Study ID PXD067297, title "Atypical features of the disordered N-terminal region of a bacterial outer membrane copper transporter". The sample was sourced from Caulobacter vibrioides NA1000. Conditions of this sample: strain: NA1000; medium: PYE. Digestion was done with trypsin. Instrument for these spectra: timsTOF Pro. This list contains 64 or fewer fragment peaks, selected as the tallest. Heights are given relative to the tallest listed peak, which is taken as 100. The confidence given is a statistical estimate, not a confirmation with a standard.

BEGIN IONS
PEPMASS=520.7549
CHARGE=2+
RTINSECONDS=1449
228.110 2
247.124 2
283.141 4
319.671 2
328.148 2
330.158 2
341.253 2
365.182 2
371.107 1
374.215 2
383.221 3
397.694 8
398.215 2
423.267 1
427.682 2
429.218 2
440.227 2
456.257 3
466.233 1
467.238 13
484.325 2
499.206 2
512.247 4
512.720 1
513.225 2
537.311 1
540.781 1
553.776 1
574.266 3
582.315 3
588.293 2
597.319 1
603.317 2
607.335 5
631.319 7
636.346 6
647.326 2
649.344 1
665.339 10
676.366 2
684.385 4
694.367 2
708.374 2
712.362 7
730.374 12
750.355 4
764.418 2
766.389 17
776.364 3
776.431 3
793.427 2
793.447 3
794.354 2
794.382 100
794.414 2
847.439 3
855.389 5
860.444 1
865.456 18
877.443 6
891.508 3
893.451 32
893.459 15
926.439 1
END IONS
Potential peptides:
#1 YFRPTEVE: very strong, 99%
Mods: none
Formula: C48H69N11O15
Calculated monoisotopic mass: 1039.4975 Da
Mass error: -2.1 ppm
Cleavages seen: 6 of 7
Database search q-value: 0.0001
Protein: GDP-mannose 4,6-dehydratase (gmd, A0A0H3C5Y5)
Residues: 306-313
Neutral mass: 1039.495 Da
Identified fragments: 247.124 is y2, 574.266 is y5, 730.374 is y6, 877.443 is y7, 467.238 is b3, 665.339 is b5, 794.382 is b6, 397.694 is b6(2+), 893.451 is b7, 712.362 is y6-18, 647.326 is b5-18, 776.364 is b6-18, 283.141 is a2, 766.389 is a6, 865.456 is a7, 512.247 is prec-17(2+), 328.148 is int. PTE